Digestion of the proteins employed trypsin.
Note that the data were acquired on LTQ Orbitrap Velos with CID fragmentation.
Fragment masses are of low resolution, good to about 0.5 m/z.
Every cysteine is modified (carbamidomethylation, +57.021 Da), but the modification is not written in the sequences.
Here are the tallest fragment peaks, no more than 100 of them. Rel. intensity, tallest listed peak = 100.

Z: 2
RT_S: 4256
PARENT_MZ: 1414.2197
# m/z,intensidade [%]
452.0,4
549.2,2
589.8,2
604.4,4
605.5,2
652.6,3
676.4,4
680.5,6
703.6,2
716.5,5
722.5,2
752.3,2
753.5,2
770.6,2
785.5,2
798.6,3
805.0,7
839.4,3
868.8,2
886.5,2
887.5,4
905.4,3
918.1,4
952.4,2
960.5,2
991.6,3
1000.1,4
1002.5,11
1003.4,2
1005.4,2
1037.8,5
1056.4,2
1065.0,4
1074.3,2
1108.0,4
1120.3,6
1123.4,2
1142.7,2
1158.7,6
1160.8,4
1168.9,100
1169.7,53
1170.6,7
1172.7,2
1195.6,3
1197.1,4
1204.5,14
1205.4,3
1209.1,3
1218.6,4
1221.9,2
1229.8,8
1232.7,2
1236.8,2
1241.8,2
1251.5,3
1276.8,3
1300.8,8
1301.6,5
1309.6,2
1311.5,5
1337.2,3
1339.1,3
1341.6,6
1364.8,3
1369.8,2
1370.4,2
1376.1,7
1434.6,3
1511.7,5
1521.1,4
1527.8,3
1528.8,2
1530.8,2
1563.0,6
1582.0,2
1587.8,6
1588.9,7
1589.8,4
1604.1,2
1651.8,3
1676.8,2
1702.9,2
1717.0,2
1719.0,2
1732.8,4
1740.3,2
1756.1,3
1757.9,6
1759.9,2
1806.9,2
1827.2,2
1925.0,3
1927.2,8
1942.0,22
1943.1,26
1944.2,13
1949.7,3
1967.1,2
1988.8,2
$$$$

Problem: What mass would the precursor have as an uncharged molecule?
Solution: 2826.425 Da, the result of (m/z minus 1.00728) times 2.

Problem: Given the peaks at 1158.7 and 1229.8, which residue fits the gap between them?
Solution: The difference is 71.1, which corresponds to alanine (A), residue mass 71.0.

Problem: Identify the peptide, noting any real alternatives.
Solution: {"SGLYAPPSLPSGLGTEAAGVVEAVGEGVSR": "very strong"}

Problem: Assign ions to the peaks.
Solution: 604.4 [y6] | 1002.5 [y10] | 1003.4 [y10 iso1] | 1158.7 [y12] | 1168.9 [y25++] | 1204.5 [y26++] | 1229.8 [y13] | 1300.8 [y14] | 1301.6 [y14 iso1] | 1527.8 [b16] | 1528.8 [b16 iso1] | 1530.8 [y16] | 1587.8 [y17] | 1651.8 [b18-H2O] | 1757.9 [y19] | 1942.0 [y21] | 1943.1 [y21 iso1]

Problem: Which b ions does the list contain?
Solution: b16.

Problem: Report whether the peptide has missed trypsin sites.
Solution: Missed sites: 0.

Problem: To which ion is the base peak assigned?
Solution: m/z 1168.9 is y25++: the last 25 residues (PPSLPSGLGTEAAGVVEAVGEGVSR), charge 2+.